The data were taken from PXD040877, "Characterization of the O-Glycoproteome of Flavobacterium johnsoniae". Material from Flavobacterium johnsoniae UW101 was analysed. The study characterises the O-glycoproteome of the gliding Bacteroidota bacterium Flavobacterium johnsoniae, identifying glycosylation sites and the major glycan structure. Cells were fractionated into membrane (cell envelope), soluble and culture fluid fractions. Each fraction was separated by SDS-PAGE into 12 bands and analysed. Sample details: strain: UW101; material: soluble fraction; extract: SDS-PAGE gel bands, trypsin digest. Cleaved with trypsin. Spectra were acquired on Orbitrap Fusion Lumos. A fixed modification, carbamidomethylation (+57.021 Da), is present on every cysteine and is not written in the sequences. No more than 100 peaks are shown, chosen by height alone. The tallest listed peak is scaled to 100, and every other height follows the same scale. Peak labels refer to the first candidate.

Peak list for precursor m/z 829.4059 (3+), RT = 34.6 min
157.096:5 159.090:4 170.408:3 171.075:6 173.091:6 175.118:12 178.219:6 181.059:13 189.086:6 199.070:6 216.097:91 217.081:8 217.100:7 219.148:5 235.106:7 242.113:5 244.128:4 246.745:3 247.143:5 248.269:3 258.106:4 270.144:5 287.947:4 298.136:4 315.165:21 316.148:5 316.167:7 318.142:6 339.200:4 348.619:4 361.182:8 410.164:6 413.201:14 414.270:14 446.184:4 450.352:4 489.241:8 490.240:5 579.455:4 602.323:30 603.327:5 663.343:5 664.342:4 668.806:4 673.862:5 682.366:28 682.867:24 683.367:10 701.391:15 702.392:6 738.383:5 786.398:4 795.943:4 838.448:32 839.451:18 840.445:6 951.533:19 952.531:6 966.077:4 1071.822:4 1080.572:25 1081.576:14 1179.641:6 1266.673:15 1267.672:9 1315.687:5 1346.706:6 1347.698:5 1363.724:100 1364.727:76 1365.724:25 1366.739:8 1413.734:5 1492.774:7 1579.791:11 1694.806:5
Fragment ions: [(1363.724, "y12"), (216.097, "b2"), (1364.727, "y12 13C"), (838.448, "y7"), (602.323, "y5"), (682.366, "y12^2"), (1080.572, "y9"), (1365.724, "y12 13C2"), (682.867, "y12^2 13C"), (315.165, "b3"), (951.533, "y8"), (839.451, "y7 13C"), (701.391, "y6"), (1266.673, "y11"), (1081.576, "y9 13C"), (413.201, "Q[Deamidated]PSV internal"), (175.118, "y1"), (1579.791, "y14"), (683.367, "y12^2 13C2"), (1267.672, "y11 13C"), (217.081, "SQ[Deamidated] internal"), (361.182, "y3"), (489.241, "y4"), (1366.739, "y12 13C3"), (217.100, "b2 13C"), (235.106, "FS internal"), (316.167, "b3 13C"), (1492.774, "y13"), (173.091, "TA internal"), (702.392, "y6 13C"), (1346.706, "y12-NH3"), (952.531, "y8 13C"), (1179.641, "y10"), (171.075, "ST-H2O internal"), (189.086, "ST internal"), (199.070, "b2-NH3"), (663.343, "PSVEIH internal"), (603.327, "y5 13C"), (247.143, "VF internal"), (219.148, "VF-CO internal"), (316.148, "SVE internal"), (1347.698, "y12-NH3 13C"), (298.136, "b3-NH3"), (258.106, "AAD internal"), (244.128, "TAA internal"), (664.342, "PSVEIH internal 13C")]
Suggested sequence: SQVFSTAADSQ[Deamidated]PSVEIHVLQGER
Confidence in the match: high
Modified residues: deamidation on Q11 | Elemental formula: C106H168N30O39 | Theoretical neutral mass: 2485.2085 Da | Explained intensity: 83% | Backbone bonds with an ion: 15 of 22 | Protein: Chaperone protein DnaK (dnaK, A5FGL1) | Residues: 417-439 | Species: Flavobacterium johnsoniae | Observed mass: 2485.196 Da | Order not shown by the fragments: S1-Q2, F4-D9, G21-E22